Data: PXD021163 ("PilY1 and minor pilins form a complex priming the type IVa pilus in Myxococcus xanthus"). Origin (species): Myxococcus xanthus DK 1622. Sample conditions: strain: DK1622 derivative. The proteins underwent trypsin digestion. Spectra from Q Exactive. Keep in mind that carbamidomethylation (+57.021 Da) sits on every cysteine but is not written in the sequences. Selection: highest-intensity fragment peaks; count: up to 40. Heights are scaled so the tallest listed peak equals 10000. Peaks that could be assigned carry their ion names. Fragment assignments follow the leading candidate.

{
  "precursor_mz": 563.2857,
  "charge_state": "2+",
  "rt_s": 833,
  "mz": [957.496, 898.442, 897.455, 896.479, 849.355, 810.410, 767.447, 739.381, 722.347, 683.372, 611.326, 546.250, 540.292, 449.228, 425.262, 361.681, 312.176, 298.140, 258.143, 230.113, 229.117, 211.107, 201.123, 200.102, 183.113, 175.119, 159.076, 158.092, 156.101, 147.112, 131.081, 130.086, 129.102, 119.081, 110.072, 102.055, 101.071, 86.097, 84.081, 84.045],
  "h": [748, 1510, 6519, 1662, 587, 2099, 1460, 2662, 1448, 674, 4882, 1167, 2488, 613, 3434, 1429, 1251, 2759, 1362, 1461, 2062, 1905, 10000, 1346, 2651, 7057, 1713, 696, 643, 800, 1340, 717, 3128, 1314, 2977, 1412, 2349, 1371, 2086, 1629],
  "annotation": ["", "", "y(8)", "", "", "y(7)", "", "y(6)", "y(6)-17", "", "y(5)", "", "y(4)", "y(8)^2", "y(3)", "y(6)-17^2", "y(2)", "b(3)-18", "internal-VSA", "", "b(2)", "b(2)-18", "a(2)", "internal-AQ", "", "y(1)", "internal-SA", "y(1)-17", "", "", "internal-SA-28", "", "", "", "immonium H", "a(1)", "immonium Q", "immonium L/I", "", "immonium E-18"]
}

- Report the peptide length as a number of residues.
  Residues: 10.

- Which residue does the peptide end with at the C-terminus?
  Arginine (R).

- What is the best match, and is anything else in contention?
  EVSAQADLHR (prob. 99%)

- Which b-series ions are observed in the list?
  b2.

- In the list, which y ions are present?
  y1, y2, y3, y4, y5, y6, y7 and y8.

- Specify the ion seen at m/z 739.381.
  The annotation at m/z 739.381 is y(6), which stands for the last 6 residues (QADLHR), charge 1+.